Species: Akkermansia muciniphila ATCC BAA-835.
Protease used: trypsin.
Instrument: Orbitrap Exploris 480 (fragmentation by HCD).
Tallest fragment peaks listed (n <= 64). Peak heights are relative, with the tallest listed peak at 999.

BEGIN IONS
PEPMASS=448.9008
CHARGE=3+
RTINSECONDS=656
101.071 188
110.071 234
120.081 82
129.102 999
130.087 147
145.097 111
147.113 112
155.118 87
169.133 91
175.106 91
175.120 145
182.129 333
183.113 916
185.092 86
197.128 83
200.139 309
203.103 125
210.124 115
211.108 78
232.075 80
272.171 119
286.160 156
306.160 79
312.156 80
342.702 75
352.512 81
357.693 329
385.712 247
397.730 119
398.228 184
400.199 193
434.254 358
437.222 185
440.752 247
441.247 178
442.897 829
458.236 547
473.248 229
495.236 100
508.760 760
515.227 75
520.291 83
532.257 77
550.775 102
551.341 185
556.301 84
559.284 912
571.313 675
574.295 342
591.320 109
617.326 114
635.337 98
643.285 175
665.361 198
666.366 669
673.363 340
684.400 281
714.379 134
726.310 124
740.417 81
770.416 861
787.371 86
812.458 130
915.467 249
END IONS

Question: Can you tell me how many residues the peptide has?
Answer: Its length is 11 residues.

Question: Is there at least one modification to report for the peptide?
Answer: No modifications to list.

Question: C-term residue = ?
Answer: K, lysine.

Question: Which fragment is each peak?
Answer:
mz,ion
129.102,y1-H2O
559.284,y9++
442.897,precursor-H2O+++
508.760,y8++
571.313,y4
458.236,y7++
434.254,y3
200.139,a2
684.400,y5
915.467,y7
110.071,H immonium
101.071,a1
643.285,b6-H2O
286.160,y4++
130.087,y1-NH3
812.458,y6
203.103,internal TT
210.124,b2-H2O
147.113,y1
550.775,y9-NH3++
175.106,internal TT-CO
185.092,internal TT-H2O
312.156,b3-NH3
232.075,internal CQ
211.108,b2-NH3
342.702,y5++
515.227,b5-H2O

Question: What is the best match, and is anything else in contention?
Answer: QVTTCQLHMRK
Conf.: secure

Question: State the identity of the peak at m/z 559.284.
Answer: The annotation at m/z 559.284 is y9++, which stands for the last 9 residues (TTCQLHMRK), charge 2+.

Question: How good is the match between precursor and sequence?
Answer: The expected m/z is 448.9007, making the error +0.3 ppm.